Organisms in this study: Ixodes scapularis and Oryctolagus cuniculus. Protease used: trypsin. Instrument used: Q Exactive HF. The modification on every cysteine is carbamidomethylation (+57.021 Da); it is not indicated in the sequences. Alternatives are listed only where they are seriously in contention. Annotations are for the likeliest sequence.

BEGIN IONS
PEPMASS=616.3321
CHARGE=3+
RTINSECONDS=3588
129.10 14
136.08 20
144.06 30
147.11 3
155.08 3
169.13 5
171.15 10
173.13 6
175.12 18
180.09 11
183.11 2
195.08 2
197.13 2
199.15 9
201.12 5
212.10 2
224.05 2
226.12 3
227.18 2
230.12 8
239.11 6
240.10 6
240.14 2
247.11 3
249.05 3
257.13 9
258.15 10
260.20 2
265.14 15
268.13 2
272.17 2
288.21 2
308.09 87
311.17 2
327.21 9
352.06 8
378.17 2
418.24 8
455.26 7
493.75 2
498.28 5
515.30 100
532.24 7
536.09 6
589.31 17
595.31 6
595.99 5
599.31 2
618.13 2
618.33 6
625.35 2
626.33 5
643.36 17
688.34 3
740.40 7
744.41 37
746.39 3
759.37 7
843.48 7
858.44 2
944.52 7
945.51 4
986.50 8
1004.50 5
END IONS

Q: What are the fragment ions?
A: 175.12 (y1 +R) | 418.24 (y4 +GSV) | 515.30 (y5 +P) | 258.15 (y5++) | 643.36 (y6 +Q) | 744.41 (y7 +T) | 843.48 (y8 +V) | 944.52 (y9 +T) | 199.15 (b2 +VV) | 327.21 (b3 +Q) | 455.26 (b4 +Q) | 740.40 (b7 +PST) | 1004.50 (b9 +YT) | 498.28 (y5-NH3) | 625.35 (y6-H2O) | 626.33 (y6-NH3) | 986.50 (b9-H2O) | 171.15 (a2) | 155.08 (internal-PG) | 173.13 (internal-TV-CO) | 183.11 (internal-TV-H2O) | 201.12 (internal-TV) | 212.10 (internal-TQ-H2O) | 226.12 (internal-QP) | 230.12 (internal-TQ) | 257.13 (internal-QQ) | 136.08 (Y immonium)

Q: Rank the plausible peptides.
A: VVQQPSTYTVTQPGSVR
Posterior probability: 0.99
Other possibilities: n/a

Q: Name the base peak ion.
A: m/z: 515.30 | Ion: y5 | Description: the last 5 residues (PGSVR), charge 1+

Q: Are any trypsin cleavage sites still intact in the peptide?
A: No, none.

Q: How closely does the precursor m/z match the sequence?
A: Theoretical m/z 616.3268; mass error +8.7 ppm.

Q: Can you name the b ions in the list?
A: b2, b3, b4, b7 and b9.